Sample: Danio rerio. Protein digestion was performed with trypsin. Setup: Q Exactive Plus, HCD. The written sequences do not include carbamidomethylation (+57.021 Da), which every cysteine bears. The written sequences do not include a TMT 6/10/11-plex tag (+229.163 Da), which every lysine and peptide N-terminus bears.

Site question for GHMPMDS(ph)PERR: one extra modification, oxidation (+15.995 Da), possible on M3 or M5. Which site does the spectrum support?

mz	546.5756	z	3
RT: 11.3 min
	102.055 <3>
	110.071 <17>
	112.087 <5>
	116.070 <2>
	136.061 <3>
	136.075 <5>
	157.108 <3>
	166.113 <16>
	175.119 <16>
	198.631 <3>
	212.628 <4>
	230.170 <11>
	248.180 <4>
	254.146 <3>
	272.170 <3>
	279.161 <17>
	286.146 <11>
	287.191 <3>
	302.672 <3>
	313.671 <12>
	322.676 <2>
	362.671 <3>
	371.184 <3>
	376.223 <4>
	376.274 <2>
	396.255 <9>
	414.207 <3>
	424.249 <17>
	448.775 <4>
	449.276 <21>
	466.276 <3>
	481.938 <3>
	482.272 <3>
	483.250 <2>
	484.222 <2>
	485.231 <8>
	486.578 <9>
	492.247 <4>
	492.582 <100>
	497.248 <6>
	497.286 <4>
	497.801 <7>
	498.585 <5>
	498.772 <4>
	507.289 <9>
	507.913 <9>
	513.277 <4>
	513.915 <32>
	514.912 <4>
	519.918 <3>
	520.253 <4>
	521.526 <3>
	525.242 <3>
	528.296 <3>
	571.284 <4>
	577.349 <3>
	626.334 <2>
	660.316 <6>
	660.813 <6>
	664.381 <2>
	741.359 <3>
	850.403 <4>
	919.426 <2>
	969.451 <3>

Fits M3, not M5: b3++ at 286.146 and b3 at 571.284. GHM(ox)PMDS(ph)PERR, modified at M3.

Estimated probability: 99%
What each peak is: 175.119 y1 +R, 166.113 y2++ +R, 279.161 y4++ +PE, 287.191 b1 +G, 424.249 b2 +H, 212.628 b2++, 571.284 b3 +M(ox), 286.146 b3++, 157.108 y1-H2O, 626.334 y5-H3PO4, 313.671 y5-H3PO4++, 741.359 y6-H3PO4, 371.184 y6-H3PO4++, 969.451 y8-H3PO4, 485.231 y8-H3PO4++, 507.289 b3-CH4SO, 850.403 b6-CH4SO, 396.255 a2, 513.915 precursor-H3PO4+++, 525.242 precursor-CH4SO+++, 102.055 immonium E, 110.071 immonium H, 112.087 immonium R-NH3, 230.170 whole tag